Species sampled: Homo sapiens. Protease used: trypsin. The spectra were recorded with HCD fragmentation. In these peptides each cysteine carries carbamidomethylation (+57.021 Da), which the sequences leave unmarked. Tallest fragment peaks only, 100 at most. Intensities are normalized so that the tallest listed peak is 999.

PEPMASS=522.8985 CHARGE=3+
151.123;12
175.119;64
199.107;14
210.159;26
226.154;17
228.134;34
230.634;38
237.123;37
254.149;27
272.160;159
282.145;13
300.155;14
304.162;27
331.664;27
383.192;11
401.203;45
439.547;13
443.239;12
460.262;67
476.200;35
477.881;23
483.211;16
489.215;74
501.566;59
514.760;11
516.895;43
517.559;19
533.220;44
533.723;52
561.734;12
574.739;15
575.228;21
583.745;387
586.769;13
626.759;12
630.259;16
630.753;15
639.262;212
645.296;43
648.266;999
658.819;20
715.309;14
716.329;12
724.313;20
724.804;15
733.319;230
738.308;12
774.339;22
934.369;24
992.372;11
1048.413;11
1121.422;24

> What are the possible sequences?
[+42.0106]-TKETNCESDRER
Certainty: strong

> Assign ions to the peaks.
175.12 [y1] | 230.63 [y3 2+] | 254.15 [b2-H2O] | 272.16 [b2] | 304.16 [y2] | 331.66 [y5 2+] | 383.19 [b3-H2O] | 401.20 [b3] | 443.24 [y3-NH3] | 460.26 [y3] | 476.20 [y7 2+] | 516.90 [precursor-H2O 3+] | 533.22 [y8 2+] | 533.72 [y8 2+ M+1] | 574.74 [y9-H2O 2+] | 575.23 [y9-NH3 2+] | 583.75 [y9 2+] | 639.26 [y10-H2O 2+] | 645.30 [y5-NH3] | 648.27 [y10 2+] | 774.34 [y6-NH3] | 934.37 [y7-NH3] | 1048.41 [y8-NH3]

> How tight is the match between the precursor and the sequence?
theoretical_mz=522.8986; error=-0.2 ppm.

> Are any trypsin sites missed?
Total missed: 2 (after K2 and R10).

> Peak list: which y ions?
y1, y2, y3, y5, y7, y8, y9 and y10.